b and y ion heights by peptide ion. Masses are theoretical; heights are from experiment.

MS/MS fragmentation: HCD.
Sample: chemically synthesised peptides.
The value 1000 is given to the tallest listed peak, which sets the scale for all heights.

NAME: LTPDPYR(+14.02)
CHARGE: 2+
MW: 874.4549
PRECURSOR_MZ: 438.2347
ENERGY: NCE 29
- 189.135,60 = y1
- 215.139,140 = b2
- 331.169,460 = y5^2+
- 352.198,10 = y2
- 381.693,30 = y6^2+
- 449.251,1000 = y3
- 564.278,160 = y4
- 661.330,450 = y5
- 762.378,20 = y6
//

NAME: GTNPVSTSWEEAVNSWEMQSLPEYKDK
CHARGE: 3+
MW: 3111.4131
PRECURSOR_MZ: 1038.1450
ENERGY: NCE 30
- 147.113,50 = y1
- 159.076,30 = b2
- 262.140,60 = y2
- 273.119,130 = b3
- 370.172,100 = b4
- 390.235,120 = y3
- 469.241,30 = b5
- 553.298,180 = y4
- 556.273,30 = b6
- 682.341,30 = y5
- 779.393,1000 = y6
- 877.906,90 = y14^2+
- 892.477,140 = y7
- 979.509,280 = y8
- 1027.480,90 = y17^2+
- 1092.002,50 = y18^2+
- 1107.568,50 = y9
- 1185.041,140 = y19^2+
- 1228.557,160 = y20^2+
- 1238.609,190 = y10
- 1279.081,160 = y21^2+
- 1322.597,260 = y22^2+
- 1367.651,100 = y11
- 1420.658,150 = y24^2+
- 1754.805,40 = y14
//

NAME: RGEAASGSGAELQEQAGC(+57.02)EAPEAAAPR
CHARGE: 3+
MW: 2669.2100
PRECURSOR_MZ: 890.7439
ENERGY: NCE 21
- 175.119,20 = y1
- 272.172,490 = y2
- 343.209,430 = y3
- 356.193,180 = y7^2+
- 391.711,30 = y8^2+
- 414.246,130 = y4
- 422.699,20 = b10^2+
- 485.283,70 = y5
- 487.220,90 = b11^2+
- 536.248,80 = y10^2+
- 543.762,110 = b12^2+
- 564.759,30 = y11^2+
- 572.279,40 = b6
- 600.277,50 = y12^2+
- 607.792,120 = b13^2+
- 614.326,20 = y6
- 629.300,30 = b7
- 664.307,100 = y13^2+
- 672.313,230 = b14^2+
- 711.378,1000 = y7
- 716.332,60 = b8
- 728.828,80 = y14^2+
- 736.342,270 = b15^2+
- 771.861,720 = b16^2+
- 773.354,40 = b9
- 782.416,370 = y8
- 792.857,70 = y15^2+
- 800.372,140 = b17^2+
- 844.391,90 = b10
- 849.399,50 = y16^2+
- 880.387,110 = b18^2+
- 911.458,200 = y9
- 944.908,270 = b19^2+
- 973.433,230 = b11
- 977.950,20 = y19^2+
- 980.427,560 = b20^2+
- 1049.977,10 = y21^2+
- 1071.489,140 = y10
- 1086.517,180 = b12
- 1093.474,70 = b22^2+
- 1128.510,540 = y11
- 1164.511,200 = b24^2+
- 1199.547,240 = y12
- 1200.030,210 = b25^2+
- 1214.576,130 = b13
- 1327.606,80 = y13
- 1343.619,90 = b14
- 1456.649,70 = y14
- 1471.677,70 = b15
- 1542.714,60 = b16
- 1584.707,20 = y15
- 1599.736,40 = b17
- 1888.809,10 = b19
- 1959.846,40 = b20
//

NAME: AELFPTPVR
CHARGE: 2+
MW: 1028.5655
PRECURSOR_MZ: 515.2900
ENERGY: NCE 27
- 175.119,10 = y1
- 201.087,310 = b2
- 285.174,150 = y5^2+
- 314.171,390 = b3
- 358.708,50 = y6^2+
- 371.240,30 = y3
- 461.239,40 = b4
- 472.288,20 = y4
- 569.341,1000 = y5
- 716.409,240 = y6
- 829.493,130 = y7
//

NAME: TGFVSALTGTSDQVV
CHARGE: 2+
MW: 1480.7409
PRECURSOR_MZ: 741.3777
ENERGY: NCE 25
- 118.086,270 = y1
- 217.155,760 = y2
- 306.145,750 = b3
- 405.213,580 = b4
- 563.282,470 = b6
- 676.366,890 = b7
- 705.341,310 = y7
- 777.414,460 = b8
- 806.389,460 = y8
- 834.436,170 = b9
- 919.473,290 = y9
- 935.483,330 = b10
- 1022.515,240 = b11
- 1077.542,220 = y11
- 1137.542,200 = b12
- 1265.601,1000 = b13
//

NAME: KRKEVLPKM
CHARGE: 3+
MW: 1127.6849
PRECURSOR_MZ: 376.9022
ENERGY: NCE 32
- 150.058,1000 = y1
- 188.107,25 = y3^2+
- 271.674,50 = b4^2+
- 278.153,400 = y2
- 285.203,200 = b2
- 321.208,125 = b5^2+
- 375.206,675 = y3
- 377.750,425 = b6^2+
- 413.298,125 = b3
- 426.277,175 = b7^2+
- 488.290,75 = y4
- 542.341,350 = b4
- 641.409,475 = b5
- 754.493,600 = b6
//

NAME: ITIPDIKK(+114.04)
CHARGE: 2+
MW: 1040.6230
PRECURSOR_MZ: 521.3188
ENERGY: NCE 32
- 215.139,230 = b2
- 261.156,50 = y1
- 357.711,250 = y5^2+
- 389.251,140 = y2
- 414.253,60 = y6^2+
- 502.335,210 = y3
- 617.362,60 = y4
- 714.414,1000 = y5
- 827.499,140 = y6
- 928.546,60 = y7
//

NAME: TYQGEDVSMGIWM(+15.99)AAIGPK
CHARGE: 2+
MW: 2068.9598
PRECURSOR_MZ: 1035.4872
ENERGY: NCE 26
- 244.166,88 = y2
- 265.118,88 = b2
- 301.187,500 = y3
- 393.177,147 = b3
- 414.271,147 = y4
- 450.198,59 = b4
- 485.308,88 = y5
- 556.345,88 = y6
- 579.241,118 = b5
- 694.268,177 = b6
- 703.381,147 = y7
- 793.336,265 = b7
- 880.368,118 = b8
- 889.460,529 = y8
- 903.432,412 = y17^2+
- 984.963,29 = y18^2+
- 1002.544,118 = y9
- 1011.409,118 = b9
- 1059.566,765 = y10
- 1181.514,118 = b11
- 1190.606,382 = y11
- 1277.638,1000 = y12
- 1376.707,147 = y13
- 1491.733,177 = y14
- 1677.797,118 = y16
//

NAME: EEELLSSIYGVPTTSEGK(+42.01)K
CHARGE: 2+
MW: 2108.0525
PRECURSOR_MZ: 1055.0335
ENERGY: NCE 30
- 147.113,20 = y1
- 259.092,100 = b2
- 317.218,20 = y2
- 374.240,100 = y3
- 388.135,170 = b3
- 501.219,140 = b4
- 503.282,50 = y4
- 590.314,90 = y5
- 614.303,110 = b5
- 691.362,60 = y6
- 701.335,20 = b6
- 889.463,1000 = y8
- 988.531,120 = y9
- 1045.552,390 = y10
- 1208.616,440 = y11
- 1321.700,110 = y12
- 1408.732,110 = y13
- 1495.764,160 = y14
- 1608.848,30 = y15
//

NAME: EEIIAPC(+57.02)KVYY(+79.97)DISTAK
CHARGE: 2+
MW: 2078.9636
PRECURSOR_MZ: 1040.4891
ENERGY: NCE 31
- 147.113,130 = y1
- 218.150,170 = y2
- 259.092,640 = b2
- 319.198,180 = y3
- 372.177,730 = b3
- 406.230,310 = y4
- 485.261,330 = b4
- 519.314,310 = y5
- 556.298,150 = b5
- 634.341,70 = y6
- 714.317,90 = y11^2+
- 762.844,1000 = y12^2+
- 781.336,150 = b12^2+
- 798.362,610 = y13^2+
- 854.904,220 = y14^2+
- 877.370,140 = y7
- 911.446,140 = y15^2+
- 1139.502,250 = y9
- 1267.597,120 = y10
- 1427.628,90 = y11
- 1524.680,850 = y12
- 1561.664,80 = b12
- 1595.718,180 = y13
- 1708.802,30 = y14
//

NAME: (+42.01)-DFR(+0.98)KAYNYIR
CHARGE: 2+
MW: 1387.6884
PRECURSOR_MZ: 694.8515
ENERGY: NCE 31
- 175.119,200 = y1
- 288.203,50 = y2
- 305.113,100 = b2
- 451.266,30 = y3
- 464.256,330 = y7^2+
- 542.799,50 = y8^2+
- 565.309,140 = y4
- 616.333,110 = y9^2+
- 661.330,20 = b5
- 728.373,390 = y5
- 799.410,990 = y6
- 927.505,1000 = y7
- 1084.590,20 = y8
//